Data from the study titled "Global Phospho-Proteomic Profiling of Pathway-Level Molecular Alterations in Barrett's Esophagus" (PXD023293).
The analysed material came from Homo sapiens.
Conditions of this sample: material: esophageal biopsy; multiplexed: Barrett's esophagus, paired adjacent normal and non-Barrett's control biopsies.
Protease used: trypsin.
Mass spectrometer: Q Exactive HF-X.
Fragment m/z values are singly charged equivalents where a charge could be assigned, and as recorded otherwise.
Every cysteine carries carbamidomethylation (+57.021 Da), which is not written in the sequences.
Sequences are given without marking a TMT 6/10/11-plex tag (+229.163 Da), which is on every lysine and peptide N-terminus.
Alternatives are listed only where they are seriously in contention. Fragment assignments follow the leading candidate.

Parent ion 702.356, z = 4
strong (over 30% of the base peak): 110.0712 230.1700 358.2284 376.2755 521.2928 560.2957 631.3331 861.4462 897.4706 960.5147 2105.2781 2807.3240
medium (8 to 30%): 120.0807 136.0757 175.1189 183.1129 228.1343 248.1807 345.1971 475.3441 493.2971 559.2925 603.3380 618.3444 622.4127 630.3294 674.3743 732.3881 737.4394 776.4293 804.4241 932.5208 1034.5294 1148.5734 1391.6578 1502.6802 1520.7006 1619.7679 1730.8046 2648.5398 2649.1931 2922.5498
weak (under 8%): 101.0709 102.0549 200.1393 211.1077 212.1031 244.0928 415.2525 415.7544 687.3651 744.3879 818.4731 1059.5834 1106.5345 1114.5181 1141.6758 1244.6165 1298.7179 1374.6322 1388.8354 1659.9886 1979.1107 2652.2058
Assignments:
376.2755,y1 +K
475.3441,y2 +V
622.4127,y3 +F
737.4394,y4 +D
897.4706,y5 +C
1034.5294,y6 +H
1148.5734,y7 +N
1391.6578,y9 +NE
1520.7006,y10 +E
1619.7679,y11 +V
358.2284,b1 +Q
521.2928,b2 +Y
618.3444,b3 +P
804.4241,b4 +W
861.4462,b5 +G
960.5147,b6 +V
1059.5834,b7 +V
1374.6322,y9-NH3
1502.6802,y10-H2O
1730.8046,y12-NH3
493.2971,a2
776.4293,a4
932.5208,a6
200.1393,internal VQ-CO
228.1343,internal VQ
244.0928,internal EN
101.0709,immonium Q
102.0549,immonium E
110.0712,immonium H
120.0807,immonium F
136.0757,immonium Y
230.1700,cleaved tag
Rank 1: QYPWGVVQVENENHCDFVK - 99%
Monoisotopic mass: 2805.3950 Da
Explained intensity: 58%
Bonds covered: 17 of 18
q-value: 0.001
Residues the ladder does not order: N11-E12